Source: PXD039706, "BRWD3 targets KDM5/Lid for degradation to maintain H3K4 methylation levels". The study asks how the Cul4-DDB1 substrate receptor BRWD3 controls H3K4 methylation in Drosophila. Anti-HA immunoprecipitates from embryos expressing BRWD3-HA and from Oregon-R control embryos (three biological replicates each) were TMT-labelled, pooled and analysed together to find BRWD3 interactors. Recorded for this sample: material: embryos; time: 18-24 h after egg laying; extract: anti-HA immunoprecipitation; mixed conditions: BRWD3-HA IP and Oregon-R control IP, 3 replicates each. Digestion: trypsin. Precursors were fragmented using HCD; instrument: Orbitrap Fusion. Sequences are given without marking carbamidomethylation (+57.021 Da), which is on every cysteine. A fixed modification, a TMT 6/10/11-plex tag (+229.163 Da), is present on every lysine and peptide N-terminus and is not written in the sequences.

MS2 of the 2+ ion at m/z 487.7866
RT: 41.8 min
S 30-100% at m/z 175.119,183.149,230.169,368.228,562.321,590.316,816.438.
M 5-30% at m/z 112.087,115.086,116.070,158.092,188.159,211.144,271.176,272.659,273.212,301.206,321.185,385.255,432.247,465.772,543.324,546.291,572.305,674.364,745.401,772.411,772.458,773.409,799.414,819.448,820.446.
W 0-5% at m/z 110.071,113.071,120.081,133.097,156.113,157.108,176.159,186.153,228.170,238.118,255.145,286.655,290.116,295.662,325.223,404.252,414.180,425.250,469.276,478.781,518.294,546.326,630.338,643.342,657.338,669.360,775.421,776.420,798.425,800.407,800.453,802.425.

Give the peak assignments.
112.09 = Imm-R-NH3, 157.11 = y(1)-H2O+, 158.09 = y(1)-NH3+, 175.12 = y(1)+, 183.15 = internal PI-CO, 211.14 = internal PI, 230.17 = cleaved tag, 271.18 = y(2)-NH3+, 273.21 = a(1)+, 290.12 = internal MGT, 301.21 = b(1)+, 368.23 = y(3)-NH3+, 385.26 = y(3)+, 404.25 = a(2)+, 432.25 = b(2)+, 469.28 = y(4)-NH3+, 478.78 = parent-H2O++, 543.32 = y(5)+, 562.32 = a(4)+, 572.31 = b(4)-H2O+, 590.32 = b(4)+, 657.34 = y(6)-NH3+, 669.36 = b(5)-H2O+, 674.36 = y(6)+, 772.46 = a(6)+, 800.45 = b(6)+

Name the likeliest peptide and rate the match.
{"AMGTPIR": "85%", "something unlisted": "15%"}

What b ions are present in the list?
b1, b2, b4 and b6.

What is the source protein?
Vitellogenin-3 (Yp3, P06607), residues 305 to 311 (not unique: other genes encoding it, 1).

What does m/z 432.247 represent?
The ion b(2)+ gives the peak at m/z 432.247; it corresponds to the first 2 residues (AM), charge 1+.

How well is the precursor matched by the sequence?
The calculated m/z equals 487.7864; accordingly, the error equals +0.5 ppm.